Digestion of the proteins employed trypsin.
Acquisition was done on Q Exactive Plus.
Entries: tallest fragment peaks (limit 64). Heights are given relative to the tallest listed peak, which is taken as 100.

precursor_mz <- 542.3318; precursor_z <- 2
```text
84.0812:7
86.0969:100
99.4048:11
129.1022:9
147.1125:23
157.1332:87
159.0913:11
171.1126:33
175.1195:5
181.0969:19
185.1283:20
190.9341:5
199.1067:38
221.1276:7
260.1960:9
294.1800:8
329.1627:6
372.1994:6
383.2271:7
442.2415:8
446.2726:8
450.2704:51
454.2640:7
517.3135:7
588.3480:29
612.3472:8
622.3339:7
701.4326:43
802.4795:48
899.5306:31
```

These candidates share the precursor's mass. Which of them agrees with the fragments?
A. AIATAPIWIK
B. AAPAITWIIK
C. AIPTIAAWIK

It is C, AIPTIAAWIK. Compare the matched b and y ions: 6 for A, 2 for B and 11 for C.

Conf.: 0.99
Identified fragments:
y1 +K	147.11
y2 +I	260.20
y3 +W	446.27
y4 +A	517.31
y5 +A	588.35
y6 +I	701.43
y7 +T	802.48
y8 +P	899.53
y8²⁺	450.27
b2 +AI	185.13
b4 +PT	383.23
y1-H2O	129.10
a2	157.13
int PT-CO	171.11
int PT-H2O	181.10
int PT	199.11
int IAAW	442.24
int PTIAA	454.26
Imm-K-NH3	84.08
Imm-L/I	86.10
Imm-W	159.09